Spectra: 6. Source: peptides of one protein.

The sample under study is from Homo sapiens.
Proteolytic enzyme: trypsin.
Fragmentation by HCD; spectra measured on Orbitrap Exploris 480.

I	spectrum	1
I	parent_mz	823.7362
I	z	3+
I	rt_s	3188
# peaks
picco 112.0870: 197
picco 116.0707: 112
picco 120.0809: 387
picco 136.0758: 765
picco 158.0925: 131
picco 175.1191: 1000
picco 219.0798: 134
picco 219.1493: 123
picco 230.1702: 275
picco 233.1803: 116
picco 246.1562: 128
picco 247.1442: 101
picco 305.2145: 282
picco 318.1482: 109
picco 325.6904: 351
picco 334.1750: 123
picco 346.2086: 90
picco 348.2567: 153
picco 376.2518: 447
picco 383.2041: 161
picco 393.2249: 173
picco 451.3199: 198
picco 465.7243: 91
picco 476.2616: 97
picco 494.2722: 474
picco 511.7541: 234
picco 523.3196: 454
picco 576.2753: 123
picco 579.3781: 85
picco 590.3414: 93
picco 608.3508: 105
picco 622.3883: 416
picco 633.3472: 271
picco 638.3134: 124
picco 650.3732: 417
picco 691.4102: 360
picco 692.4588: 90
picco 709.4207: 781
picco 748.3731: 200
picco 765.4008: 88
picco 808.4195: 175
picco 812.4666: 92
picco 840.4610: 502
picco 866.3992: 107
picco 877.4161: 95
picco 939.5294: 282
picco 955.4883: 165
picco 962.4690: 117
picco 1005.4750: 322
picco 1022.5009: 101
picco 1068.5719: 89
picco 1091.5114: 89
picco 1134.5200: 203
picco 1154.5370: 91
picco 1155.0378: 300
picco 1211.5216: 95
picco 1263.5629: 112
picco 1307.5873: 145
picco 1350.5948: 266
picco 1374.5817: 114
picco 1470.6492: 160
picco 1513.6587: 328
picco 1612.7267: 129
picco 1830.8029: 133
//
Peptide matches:
* [+304.2071]-AFVSMVYSEEGAEDRTFAR, very high
What each peak is:
ion	m/z
imm(R-NH3)	112.0870
imm(F)	120.0809
imm(Y)	136.0758
y1-NH3	158.0925
y1	175.1191
int(SM)	219.0798
int(FV-CO)	219.1493
y2	246.1562
int(FV)	247.1442
cleaved tag	305.2145
int(VSM)	318.1482
y5²⁺	325.6904
int(FVS)	334.1750
a1	348.2567
b1	376.2518
y6²⁺	383.2041
y3	393.2249
y4-H2O	476.2616
y4	494.2722
y9²⁺	511.7541
b2	523.3196
y10²⁺	576.2753
b3	622.3883
y5-NH3	633.3472
y5	650.3732
b4-H2O	691.4102
b4	709.4207
y6-NH3	748.3731
y6	765.4008
a5	812.4666
b5	840.4610
y7-NH3	877.4161
b6	939.5294
y9-NH3	1005.4750
y9	1022.5009
y10-NH3	1134.5200
y11-NH3	1263.5629
y12-NH3	1350.5948
y13-NH3	1513.6587
y14-NH3	1612.7267
y16-NH3	1830.8029

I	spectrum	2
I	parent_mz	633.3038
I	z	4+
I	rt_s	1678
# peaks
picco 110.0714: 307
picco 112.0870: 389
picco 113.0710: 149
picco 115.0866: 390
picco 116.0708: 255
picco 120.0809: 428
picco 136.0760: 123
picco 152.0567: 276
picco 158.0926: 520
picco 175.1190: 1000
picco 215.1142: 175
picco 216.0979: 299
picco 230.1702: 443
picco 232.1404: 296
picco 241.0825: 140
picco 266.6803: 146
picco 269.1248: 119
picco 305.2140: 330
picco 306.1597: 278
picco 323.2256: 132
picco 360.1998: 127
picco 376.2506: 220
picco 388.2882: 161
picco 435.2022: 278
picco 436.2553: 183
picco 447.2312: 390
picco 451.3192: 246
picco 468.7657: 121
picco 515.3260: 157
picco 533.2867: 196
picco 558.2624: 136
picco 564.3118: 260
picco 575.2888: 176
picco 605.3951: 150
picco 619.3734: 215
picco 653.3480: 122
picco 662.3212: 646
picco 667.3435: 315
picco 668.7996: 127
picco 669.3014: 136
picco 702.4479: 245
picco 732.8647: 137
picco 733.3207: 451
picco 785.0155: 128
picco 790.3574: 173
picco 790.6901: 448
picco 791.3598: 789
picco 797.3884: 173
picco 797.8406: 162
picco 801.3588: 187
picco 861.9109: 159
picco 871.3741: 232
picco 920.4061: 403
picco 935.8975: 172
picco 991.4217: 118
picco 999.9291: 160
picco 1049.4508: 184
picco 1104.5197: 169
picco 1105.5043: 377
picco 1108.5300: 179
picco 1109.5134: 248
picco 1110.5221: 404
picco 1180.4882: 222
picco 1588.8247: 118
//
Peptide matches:
* [+304.2071]-ARQEFEERMEEESQSQGR, very high
What each peak is:
ion	m/z
imm(R-NH3)	112.0870
imm(F)	120.0809
y1-NH3	158.0926
y1	175.1190
y2-NH3	215.1142
int(SQ)	216.0979
y2	232.1404
b2²⁺	266.6803
cleaved tag	305.2140
y3	360.1998
b1	376.2506
y4	447.2312
b5²⁺	468.7657
b2-NH3	515.3260
b6²⁺	533.2867
y5-NH3	558.2624
y5	575.2888
y6	662.3212
b8-NH3²⁺	667.3435
y11²⁺	668.7996
y11²⁺ M+1	669.3014
b9-NH3²⁺	732.8647
y12²⁺	733.3207
y7	791.3598
b10-NH3²⁺	797.3884
y13²⁺	797.8406
b11-NH3²⁺	861.9109
y14²⁺	871.3741
y8	920.4061
y15²⁺	935.8975
y16-NH3²⁺	991.4217
y16²⁺	999.9291
y9	1049.4508
y10	1180.4882

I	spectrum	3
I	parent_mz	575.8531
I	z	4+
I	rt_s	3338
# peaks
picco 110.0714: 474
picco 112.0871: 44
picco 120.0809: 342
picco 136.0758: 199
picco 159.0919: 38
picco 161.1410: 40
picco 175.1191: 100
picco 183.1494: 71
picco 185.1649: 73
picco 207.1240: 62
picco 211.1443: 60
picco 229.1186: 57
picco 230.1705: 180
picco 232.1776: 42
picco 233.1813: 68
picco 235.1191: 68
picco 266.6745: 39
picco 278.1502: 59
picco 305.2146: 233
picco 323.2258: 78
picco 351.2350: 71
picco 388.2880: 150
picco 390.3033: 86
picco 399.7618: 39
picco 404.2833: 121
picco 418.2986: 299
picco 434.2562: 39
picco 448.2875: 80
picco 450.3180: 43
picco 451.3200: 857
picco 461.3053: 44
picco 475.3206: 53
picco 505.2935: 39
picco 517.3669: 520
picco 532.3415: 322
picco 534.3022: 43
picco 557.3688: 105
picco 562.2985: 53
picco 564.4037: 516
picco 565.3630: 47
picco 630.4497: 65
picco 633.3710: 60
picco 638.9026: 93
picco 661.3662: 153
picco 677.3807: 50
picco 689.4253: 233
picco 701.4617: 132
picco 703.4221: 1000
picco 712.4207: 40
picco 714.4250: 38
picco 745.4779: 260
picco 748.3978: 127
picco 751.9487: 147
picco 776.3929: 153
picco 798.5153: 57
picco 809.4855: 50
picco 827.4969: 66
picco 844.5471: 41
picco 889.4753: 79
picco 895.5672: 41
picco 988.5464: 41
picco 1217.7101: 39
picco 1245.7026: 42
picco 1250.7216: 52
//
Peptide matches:
* [+304.2071]-LVIDVIRYEPPHIK[+304.2071], very high
What each peak is:
ion	m/z
imm(H)	110.0714
imm(R-NH3)	112.0871
imm(Y)	136.0758
int(PH-CO)	207.1240
int(ID)	229.1186
int(PH)	235.1191
cleaved tag	305.2146
y3²⁺	351.2350
a1	390.3033
y4²⁺	399.7618
b1	418.2986
y5²⁺	448.2875
y1	451.3200
b2	517.3669
b7²⁺	557.3688
int(IRYE)	562.2985
y2	564.4037
b3	630.4497
b8²⁺	638.9026
y3	701.4617
b9²⁺	703.4221
b4	745.4779
b10²⁺	751.9487
y4	798.5153
b5	844.5471
y5	895.5672

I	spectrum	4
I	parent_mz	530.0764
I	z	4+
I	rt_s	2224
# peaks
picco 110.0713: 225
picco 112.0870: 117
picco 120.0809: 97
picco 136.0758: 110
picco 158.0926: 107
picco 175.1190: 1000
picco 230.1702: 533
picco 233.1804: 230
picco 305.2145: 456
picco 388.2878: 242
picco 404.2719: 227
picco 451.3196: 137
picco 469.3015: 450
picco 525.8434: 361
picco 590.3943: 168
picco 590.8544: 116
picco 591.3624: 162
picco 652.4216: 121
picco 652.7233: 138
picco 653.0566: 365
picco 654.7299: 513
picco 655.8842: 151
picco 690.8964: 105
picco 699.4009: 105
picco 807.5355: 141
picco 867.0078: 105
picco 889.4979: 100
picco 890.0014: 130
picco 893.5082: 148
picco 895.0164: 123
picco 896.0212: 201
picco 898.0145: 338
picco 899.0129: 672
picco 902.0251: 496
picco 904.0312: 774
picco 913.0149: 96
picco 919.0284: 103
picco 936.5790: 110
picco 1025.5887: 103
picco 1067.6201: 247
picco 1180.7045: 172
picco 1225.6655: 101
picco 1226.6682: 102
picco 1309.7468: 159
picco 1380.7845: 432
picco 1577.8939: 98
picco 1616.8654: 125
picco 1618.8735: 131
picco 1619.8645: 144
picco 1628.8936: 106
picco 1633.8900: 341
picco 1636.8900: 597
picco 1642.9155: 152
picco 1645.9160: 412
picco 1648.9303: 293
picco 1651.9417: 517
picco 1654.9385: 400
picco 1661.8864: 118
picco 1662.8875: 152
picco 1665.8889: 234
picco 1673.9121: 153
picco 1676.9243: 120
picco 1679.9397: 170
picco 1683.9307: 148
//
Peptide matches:
* [+304.2071]-K[+304.2071]AEIMESIK[+304.2071]R, very high
What each peak is:
ion	m/z
imm(R-NH3)	112.0870
y1-NH3	158.0926
y1	175.1190
cleaved tag	305.2145
y4²⁺	404.2719
b3²⁺	469.3015
b4²⁺	525.8434
y2-NH3	590.3943
y7²⁺	590.8544
b5²⁺	591.3624
b6²⁺	655.8842
y9²⁺	690.8964
b7²⁺	699.4009
y4	807.5355
y5	936.5790
y6	1067.6201
y7	1180.7045
y8	1309.7468
y9	1380.7845

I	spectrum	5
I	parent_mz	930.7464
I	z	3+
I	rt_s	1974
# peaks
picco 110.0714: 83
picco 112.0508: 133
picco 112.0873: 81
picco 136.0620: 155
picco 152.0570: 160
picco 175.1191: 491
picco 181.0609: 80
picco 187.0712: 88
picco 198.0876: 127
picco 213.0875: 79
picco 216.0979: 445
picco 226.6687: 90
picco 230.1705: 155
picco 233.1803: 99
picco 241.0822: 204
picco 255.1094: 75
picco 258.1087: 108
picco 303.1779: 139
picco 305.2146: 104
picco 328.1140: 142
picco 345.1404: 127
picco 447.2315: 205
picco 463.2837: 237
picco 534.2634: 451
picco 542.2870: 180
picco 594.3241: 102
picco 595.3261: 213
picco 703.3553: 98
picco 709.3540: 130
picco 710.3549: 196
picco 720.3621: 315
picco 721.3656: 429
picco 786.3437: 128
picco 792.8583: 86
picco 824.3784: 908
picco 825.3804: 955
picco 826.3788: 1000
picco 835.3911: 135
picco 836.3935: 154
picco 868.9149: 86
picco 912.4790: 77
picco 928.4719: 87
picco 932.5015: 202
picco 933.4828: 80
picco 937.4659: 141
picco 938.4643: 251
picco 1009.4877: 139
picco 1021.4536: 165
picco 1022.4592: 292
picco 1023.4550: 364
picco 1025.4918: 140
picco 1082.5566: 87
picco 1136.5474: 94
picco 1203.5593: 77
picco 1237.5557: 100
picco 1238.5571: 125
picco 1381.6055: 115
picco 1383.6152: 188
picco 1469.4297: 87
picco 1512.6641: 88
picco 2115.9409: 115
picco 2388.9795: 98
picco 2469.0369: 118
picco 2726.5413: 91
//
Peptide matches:
* [+304.2071]-GTMDDISQEEGSSQGEDSVSGSQR, very high
What each peak is:
ion	m/z
imm(R-NH3)	112.0873
y1	175.1191
y2	303.1779
cleaved tag	305.2146
int(SQE)	345.1404
y4	447.2315
b2	463.2837
y5	534.2634
b3	594.3241
b4	709.3540
y7	720.3621
b5	824.3784
b5 M+1	825.3804
b5 M+2	826.3788
y8	835.3911
b6	937.4659
y10	1021.4536

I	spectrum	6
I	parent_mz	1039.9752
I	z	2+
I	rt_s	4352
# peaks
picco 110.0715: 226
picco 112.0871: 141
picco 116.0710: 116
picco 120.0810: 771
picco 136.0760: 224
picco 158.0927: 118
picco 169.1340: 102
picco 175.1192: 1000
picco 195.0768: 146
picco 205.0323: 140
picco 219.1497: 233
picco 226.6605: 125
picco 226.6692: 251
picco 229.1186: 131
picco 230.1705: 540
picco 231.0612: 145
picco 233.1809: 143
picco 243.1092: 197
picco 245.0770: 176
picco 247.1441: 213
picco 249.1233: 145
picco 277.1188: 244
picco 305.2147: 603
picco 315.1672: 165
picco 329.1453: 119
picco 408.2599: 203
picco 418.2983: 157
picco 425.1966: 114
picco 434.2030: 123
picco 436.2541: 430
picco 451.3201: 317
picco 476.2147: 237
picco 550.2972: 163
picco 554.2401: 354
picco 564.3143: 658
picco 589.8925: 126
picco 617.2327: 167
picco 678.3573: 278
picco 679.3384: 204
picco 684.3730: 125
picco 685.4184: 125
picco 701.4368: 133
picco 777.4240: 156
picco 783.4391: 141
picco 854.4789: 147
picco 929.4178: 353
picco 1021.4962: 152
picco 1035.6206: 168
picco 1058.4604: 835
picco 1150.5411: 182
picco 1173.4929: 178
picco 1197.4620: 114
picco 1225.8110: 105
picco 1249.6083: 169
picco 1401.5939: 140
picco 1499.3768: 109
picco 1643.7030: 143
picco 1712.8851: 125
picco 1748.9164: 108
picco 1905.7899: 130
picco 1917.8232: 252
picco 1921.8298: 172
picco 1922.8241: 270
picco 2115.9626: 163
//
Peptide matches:
* [+304.2071]-MNQVEDEVFEEFCR, very high
What each peak is:
ion	m/z
imm(R-NH3)	112.0871
imm(F)	120.0810
y1-NH3	158.0927
y1	175.1192
cleaved tag	305.2147
a1	408.2599
y3	425.1966
b1	436.2541
b2	550.2972
y4	554.2401
b3	678.3573
b4	777.4240
y7	929.4178
b6	1021.4962
y8	1058.4604
b7	1150.5411
y9	1173.4929
b8	1249.6083
y11	1401.5939
y13	1643.7030

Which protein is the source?
Structural maintenance of chromosomes protein 1A (SMC1A, Q14683).

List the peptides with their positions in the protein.
AFVSMVYSEEGAEDRTFAR (78-96), ARQEFEERMEEESQSQGR (346-363), KAEIMESIKR (500-509), LVIDVIRYEPPHIK (593-606), MNQVEDEVFEEFCR (769-782), GTMDDISQEEGSSQGEDSVSGSQR (945-968).

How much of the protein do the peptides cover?
covered=99; length=1233 residues; coverage=8%